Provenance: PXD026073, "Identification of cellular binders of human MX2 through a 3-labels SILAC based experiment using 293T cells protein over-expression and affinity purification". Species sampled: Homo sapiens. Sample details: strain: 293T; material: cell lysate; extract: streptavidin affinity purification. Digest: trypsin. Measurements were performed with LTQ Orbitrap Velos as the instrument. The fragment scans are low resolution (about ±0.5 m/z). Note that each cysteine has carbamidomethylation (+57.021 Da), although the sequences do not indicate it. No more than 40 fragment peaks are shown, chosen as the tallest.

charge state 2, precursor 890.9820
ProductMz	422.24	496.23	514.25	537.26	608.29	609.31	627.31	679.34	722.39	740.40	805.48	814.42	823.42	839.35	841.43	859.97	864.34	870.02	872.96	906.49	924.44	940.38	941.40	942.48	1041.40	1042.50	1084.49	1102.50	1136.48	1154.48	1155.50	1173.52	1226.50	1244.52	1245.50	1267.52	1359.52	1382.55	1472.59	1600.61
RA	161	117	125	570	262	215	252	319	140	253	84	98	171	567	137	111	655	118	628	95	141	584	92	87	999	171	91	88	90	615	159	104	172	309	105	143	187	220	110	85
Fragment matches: 422.24 = y3 +IQR[Label:13C(6)], 537.26 = y4 +D, 608.29 = y5 +A, 679.34 = y6 +A, 839.35 = y7 +C, 940.38 = y8 +T, 1041.40 = y9 +T, 1154.48 = y10 +L, 1267.52 = y11 +I, 1382.55 = y12 +D, 514.25 = b5, 627.31 = b6 +I, 740.40 = b7 +L, 841.43 = b8 +T, 1102.50 = b10 +TC, 1173.52 = b11 +A, 1244.52 = b12 +A, 1359.52 = b13 +D, 1472.59 = b14 +I, 1600.61 = b15 +Q, 1136.48 = y10-H2O, 496.23 = b5-H2O, 722.39 = b7-H2O, 823.42 = b8-H2O, 924.44 = b9-H2O, 1084.49 = b10-H2O, 1226.50 = b12-H2O, 941.40 = y8 isotope, 1042.50 = y9 isotope, 1245.50 = b12 isotope
Candidates:
  LTAIDILTTCAADIQR[Label:13C(6)] (confidence 99%)
Modified residues: a heavy SILAC label on R16; Formula: C69[13C]6H131N21O26S; Precursor error: -0.1 ppm; Explained intensity: 77%; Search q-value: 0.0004; Source protein: U5 small nuclear ribonucleoprotein 200 kDa helicase (SNRNP200, O75643); Organism: Homo sapiens; Precursor neutral mass: 1779.949 Da